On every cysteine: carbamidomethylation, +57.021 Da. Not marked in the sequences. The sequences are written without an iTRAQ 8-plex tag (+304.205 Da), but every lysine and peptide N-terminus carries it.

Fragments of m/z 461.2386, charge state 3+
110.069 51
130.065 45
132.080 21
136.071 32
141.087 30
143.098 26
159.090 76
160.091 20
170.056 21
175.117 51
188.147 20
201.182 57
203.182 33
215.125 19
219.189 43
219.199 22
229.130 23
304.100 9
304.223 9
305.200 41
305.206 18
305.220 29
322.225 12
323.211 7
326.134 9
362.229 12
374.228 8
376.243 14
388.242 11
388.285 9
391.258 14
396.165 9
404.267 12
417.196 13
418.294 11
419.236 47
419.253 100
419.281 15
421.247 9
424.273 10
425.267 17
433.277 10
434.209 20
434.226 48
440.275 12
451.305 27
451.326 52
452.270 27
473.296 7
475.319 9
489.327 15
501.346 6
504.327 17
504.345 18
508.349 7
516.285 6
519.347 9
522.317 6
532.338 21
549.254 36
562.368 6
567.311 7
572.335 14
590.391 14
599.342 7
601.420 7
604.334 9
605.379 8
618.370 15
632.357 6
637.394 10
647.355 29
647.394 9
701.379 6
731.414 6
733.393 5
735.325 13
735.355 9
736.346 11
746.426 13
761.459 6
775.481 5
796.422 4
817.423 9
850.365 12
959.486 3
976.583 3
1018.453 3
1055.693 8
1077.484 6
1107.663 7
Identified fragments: 175.117 -> y1; 434.226 -> y4; 549.254 -> y5; 735.325 -> y6; 850.365 -> y7; 419.253 -> b1; 532.338 -> b2; 647.355 -> b3; 229.130 -> y2-NH3; 417.196 -> y4-NH3; 391.258 -> a1; 504.345 -> a2; 159.090 -> imm W
Ranking: {"NIDWDGMAR": "confident, 98%"}
Monoisotopic mass: 1380.6763 Da
Intensity explained: 27%
Backbone bonds with an ion: 6 of 8
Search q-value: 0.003
Observed mass: 1380.694 Da
Order taken from the database: G6-A8

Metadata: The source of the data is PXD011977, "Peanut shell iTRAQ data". Species sampled: Arachis hypogaea. Recorded for this sample: run type: fraction series; material: shell; extract: high-pH reversed-phase peptide fraction; itraq channels: mixed treatment conditions. Cleavage enzyme: trypsin. Acquisition instrument: TripleTOF 5600.